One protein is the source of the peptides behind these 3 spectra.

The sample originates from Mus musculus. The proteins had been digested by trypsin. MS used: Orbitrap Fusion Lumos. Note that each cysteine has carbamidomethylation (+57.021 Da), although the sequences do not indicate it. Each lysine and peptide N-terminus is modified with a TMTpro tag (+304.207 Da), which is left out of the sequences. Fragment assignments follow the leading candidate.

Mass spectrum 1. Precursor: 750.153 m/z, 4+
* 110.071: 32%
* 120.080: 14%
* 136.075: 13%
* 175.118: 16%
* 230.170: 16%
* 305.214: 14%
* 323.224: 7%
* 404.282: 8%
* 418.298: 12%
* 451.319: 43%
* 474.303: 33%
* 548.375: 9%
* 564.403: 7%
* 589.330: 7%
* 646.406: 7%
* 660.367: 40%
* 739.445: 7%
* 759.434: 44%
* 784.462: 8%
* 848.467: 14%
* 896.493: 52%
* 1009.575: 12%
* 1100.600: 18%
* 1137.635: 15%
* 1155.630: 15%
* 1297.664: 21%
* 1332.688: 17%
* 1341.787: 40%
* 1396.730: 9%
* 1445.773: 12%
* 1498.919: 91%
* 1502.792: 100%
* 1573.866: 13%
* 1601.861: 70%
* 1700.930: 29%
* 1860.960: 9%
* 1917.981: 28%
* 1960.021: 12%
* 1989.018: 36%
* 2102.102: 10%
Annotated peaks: 175.118 is y1 +R, 474.303 is y4 +VSL, 589.330 is y5 +D, 660.367 is y6 +A, 759.434 is y7 +V, 896.493 is y8 +H, 1009.575 is y9 +L, 1137.635 is y11 +GA, 1297.664 is y12 +C, 1396.730 is y13 +V, 404.282 is b1 +V, 1100.600 is b7, 1332.688 is b9 +TM, 1445.773 is b10 +L, 1502.792 is b11 +G, 1601.861 is b12 +V, 1700.930 is b13 +V, 1860.960 is b14 +C, 1917.981 is b15 +G, 1989.018 is b16 +A, 2102.102 is b17 +L, 1573.866 is a12, 110.071 is immonium H, 305.214 is whole tag
Putative peptide: VQAERPDTMLGVVCGALHVADVSLR, probability 0.99

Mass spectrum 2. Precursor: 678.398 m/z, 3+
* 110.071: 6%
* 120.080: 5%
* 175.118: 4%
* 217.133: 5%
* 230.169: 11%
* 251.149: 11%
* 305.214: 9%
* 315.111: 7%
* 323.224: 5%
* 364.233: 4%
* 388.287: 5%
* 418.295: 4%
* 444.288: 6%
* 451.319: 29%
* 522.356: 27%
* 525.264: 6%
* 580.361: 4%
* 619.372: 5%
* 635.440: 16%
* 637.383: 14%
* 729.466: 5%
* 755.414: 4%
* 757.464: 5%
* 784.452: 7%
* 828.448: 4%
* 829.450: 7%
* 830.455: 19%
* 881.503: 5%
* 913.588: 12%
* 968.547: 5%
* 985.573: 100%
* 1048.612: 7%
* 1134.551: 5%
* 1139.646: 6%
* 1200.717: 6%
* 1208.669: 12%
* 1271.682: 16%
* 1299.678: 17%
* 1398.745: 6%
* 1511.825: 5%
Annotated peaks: 451.319 is y1 +K, 522.356 is y2 +A, 635.440 is y3 +I, 1048.612 is y7, 757.464 is b5, 985.573 is b7 +LD, 1139.646 is b9 +PG, 1299.678 is b10 +C, 1398.745 is b11 +V, 1511.825 is b12 +I, 968.547 is b7-NH3, 729.466 is a5, 1271.682 is a10, 315.111 is int PGC, 525.264 is int PGAALD, 305.214 is whole tag
Putative peptide: RPGAALDPGCVIAK, probability 0.99

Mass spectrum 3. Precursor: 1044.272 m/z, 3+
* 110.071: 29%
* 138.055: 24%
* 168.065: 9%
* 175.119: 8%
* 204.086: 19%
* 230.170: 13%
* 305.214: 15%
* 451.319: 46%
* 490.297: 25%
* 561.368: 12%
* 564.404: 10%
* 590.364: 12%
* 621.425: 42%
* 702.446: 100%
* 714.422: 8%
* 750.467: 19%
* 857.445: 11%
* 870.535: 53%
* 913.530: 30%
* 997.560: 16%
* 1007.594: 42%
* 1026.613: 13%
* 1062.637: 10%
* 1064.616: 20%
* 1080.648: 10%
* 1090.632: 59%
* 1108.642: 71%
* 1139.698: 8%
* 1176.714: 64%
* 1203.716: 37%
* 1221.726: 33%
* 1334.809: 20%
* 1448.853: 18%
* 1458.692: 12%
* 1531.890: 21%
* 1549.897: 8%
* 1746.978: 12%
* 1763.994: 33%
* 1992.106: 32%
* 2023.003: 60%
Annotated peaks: 451.319 is y1 +K, 564.404 is y2 +I, 621.425 is y3 +G, 750.467 is y4 +E, 913.530 is y5 +Y, 1026.613 is y6 +I, 1139.698 is y7 +L, 490.297 is b2 +GQ, 702.446 is b4 +VL, 870.535 is b6 +PA, 1007.594 is b7 +H, 1108.642 is b8 +T, 1221.726 is b9 +L, 1334.809 is b10 +L, 1448.853 is b11 +N, 1549.897 is b12 +T, 1763.994 is b14 +VD, 1992.106 is b16 +VE, 1090.632 is b8-H2O, 1203.716 is b9-H2O, 1531.890 is b12-H2O, 1746.978 is b14-NH3, 561.368 is a3, 1080.648 is a8, 110.071 is immonium H, 305.214 is whole tag
Putative peptide: GQVLPAHTLLNTVDVELIYEGIK, probability 0.99

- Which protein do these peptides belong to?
  Acetyl-CoA carboxylase 1 (Acaca, Q5SWU9).